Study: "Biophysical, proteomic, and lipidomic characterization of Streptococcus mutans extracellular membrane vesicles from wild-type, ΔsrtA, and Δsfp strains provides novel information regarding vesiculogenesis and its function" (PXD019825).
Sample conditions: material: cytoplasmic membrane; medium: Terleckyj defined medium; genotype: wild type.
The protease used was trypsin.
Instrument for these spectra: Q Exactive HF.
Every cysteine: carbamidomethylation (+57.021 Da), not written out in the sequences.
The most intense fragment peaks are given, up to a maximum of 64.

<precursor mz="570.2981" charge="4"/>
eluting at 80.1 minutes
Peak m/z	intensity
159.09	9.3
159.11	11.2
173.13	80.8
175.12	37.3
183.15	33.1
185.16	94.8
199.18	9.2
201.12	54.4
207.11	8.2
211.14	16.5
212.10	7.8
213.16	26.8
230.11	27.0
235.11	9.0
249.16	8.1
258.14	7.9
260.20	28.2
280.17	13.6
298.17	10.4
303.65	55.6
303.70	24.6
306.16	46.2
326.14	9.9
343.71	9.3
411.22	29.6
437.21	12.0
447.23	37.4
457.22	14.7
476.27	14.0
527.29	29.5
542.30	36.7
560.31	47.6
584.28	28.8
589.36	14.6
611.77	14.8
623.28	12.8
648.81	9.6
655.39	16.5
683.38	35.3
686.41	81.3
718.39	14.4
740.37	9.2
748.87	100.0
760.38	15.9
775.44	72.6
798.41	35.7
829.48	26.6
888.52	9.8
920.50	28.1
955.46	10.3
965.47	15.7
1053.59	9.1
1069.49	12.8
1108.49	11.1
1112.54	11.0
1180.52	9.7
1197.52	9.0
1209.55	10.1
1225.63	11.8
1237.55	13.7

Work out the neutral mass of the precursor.
(m/z − 1.00728) × 4 = 2277.163 Da.

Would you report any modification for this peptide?
Negative.

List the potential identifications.
REGNLICPILFDKVTTDMR
Estimated probability: 0.99

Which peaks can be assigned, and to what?
306.16 is y2, 175.12 is y1, 798.41 is y13++, 683.38 is b6, 920.50 is b16-H2O++, 655.39 is a6, 965.47 is y8, 457.22 is b4, 718.39 is y12++, 623.28 is y5, 1225.63 is y10, 1112.54 is y9

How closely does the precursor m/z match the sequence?
The calculated m/z is 570.2975, so the error is +1.0 ppm.